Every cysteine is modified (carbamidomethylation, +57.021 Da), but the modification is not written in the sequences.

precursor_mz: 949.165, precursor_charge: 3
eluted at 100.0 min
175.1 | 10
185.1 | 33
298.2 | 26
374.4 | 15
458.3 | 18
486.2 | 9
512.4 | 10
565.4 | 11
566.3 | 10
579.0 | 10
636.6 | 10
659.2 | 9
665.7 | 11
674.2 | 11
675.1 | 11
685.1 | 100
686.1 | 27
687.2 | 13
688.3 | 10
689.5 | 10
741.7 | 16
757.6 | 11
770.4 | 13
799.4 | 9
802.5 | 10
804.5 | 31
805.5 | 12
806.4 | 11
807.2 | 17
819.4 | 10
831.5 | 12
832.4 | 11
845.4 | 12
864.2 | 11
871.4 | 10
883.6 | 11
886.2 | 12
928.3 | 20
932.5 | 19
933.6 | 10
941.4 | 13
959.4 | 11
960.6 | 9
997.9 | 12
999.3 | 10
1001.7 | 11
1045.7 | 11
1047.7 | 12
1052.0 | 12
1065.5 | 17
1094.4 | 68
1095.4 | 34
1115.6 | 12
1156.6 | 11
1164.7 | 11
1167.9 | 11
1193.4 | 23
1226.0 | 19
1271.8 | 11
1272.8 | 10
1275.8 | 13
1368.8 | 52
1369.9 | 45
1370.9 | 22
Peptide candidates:
#1 IALVDM(+15.99)PSSFSLSLPPELKPAFDAAGR (very strong, 99%)
Mods: oxidation on M6 | Formula: C129H205N31O39S | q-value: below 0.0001 | Source protein: Kinesin motor domain-containing protein (TGME49_201230, S8F9P8) | Precursor neutral mass: 2844.473 Da
Peaks accounted for:
175.1 | 10 <y1>
185.1 | 33 <b2>
298.2 | 26 <b3>
374.4 | 15 <y4>
458.3 | 18 <unassigned>
486.2 | 9 <unassigned>
512.4 | 10 <b5>
565.4 | 11 <unassigned>
566.3 | 10 <unassigned>
579.0 | 10 <unassigned>
636.6 | 10 <y12 2+>
659.2 | 9 <unassigned>
665.7 | 11 <unassigned>
674.2 | 11 <unassigned>
675.1 | 11 <unassigned>
685.1 | 100 <y13 2+>
686.1 | 27 <unassigned>
687.2 | 13 <unassigned>
688.3 | 10 <unassigned>
689.5 | 10 <unassigned>
741.7 | 16 <y14 2+>
757.6 | 11 <unassigned>
770.4 | 13 <unassigned>
799.4 | 9 <unassigned>
802.5 | 10 <unassigned>
804.5 | 31 <y8>
805.5 | 12 <y8 isotope>
806.4 | 11 <unassigned>
807.2 | 17 <unassigned>
819.4 | 10 <unassigned>
831.5 | 12 <unassigned>
832.4 | 11 <unassigned>
845.4 | 12 <unassigned>
864.2 | 11 <unassigned>
871.4 | 10 <unassigned>
883.6 | 11 <unassigned>
886.2 | 12 <unassigned>
928.3 | 20 <unassigned>
932.5 | 19 <y9>
933.6 | 10 <y9 isotope>
941.4 | 13 <unassigned>
959.4 | 11 <unassigned>
960.6 | 9 <unassigned>
997.9 | 12 <unassigned>
999.3 | 10 <unassigned>
1001.7 | 11 <unassigned>
1045.7 | 11 <y10>
1047.7 | 12 <unassigned>
1052.0 | 12 <unassigned>
1065.5 | 17 <unassigned>
1094.4 | 68 <y21 2+>
1095.4 | 34 <unassigned>
1115.6 | 12 <unassigned>
1156.6 | 11 <y11-H2O>
1164.7 | 11 <b11>
1167.9 | 11 <y22 2+>
1193.4 | 23 <unassigned>
1226.0 | 19 <unassigned>
1271.8 | 11 <y12>
1272.8 | 10 <y12 isotope>
1275.8 | 13 <unassigned>
1368.8 | 52 <y13>
1369.9 | 45 <y13 isotope>
1370.9 | 22 <unassigned>

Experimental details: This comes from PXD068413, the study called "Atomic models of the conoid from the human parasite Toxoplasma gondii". The sample originates from Toxoplasma gondii. Protein cleavage by trypsin. The instrument used was Orbitrap Eclipse. Expect fragment mass errors of up to 0.5 m/z.